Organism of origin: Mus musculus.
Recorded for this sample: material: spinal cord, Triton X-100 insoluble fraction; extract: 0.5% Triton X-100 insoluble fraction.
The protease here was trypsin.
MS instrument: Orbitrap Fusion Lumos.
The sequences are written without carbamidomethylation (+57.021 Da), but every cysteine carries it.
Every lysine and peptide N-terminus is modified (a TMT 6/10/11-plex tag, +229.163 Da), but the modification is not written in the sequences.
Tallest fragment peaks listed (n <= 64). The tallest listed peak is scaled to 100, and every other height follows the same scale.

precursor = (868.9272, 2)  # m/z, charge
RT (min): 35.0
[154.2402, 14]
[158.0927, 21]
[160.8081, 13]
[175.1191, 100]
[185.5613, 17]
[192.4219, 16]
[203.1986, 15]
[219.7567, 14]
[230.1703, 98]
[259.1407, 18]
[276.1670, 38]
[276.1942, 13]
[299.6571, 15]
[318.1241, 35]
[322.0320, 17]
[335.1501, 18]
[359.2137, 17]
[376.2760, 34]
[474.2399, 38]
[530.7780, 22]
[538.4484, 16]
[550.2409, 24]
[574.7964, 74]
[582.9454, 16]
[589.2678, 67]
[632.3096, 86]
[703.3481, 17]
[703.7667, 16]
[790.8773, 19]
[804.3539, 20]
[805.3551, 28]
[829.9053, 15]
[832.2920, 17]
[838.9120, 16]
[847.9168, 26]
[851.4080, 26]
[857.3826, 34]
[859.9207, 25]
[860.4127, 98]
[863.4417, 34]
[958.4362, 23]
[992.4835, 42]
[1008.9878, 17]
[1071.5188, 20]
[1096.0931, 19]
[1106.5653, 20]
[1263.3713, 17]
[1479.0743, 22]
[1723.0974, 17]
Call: EDDRETLVSQCR
Certainty: 0.99
Modifications: only the fixed ones
Molecular formula: C66[13C]4H118N21[15N]O27S
Intensity explained: 59%
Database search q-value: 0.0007
Protein: Anillin (Anln, Q8K298)
Protein positions: 1063-1074
Precursor neutral mass: 1735.840 Da
Explained peaks: 158.0927 -> y1-NH3 | 175.1191 -> y1 | 230.1703 -> cleaved tag | 318.1241 -> y2-NH3 | 335.1501 -> y2 | 359.2137 -> b1 | 474.2399 -> b2 | 550.2409 -> y4 | 574.7964 -> y9++ | 589.2678 -> b3 | 632.3096 -> y10++ | 857.3826 -> b5-NH3 | 859.9207 -> precursor-H2O++ | 860.4127 -> precursor-NH3++ | 863.4417 -> y7 | 958.4362 -> b6-NH3 | 992.4835 -> y8 | 1071.5188 -> b7-NH3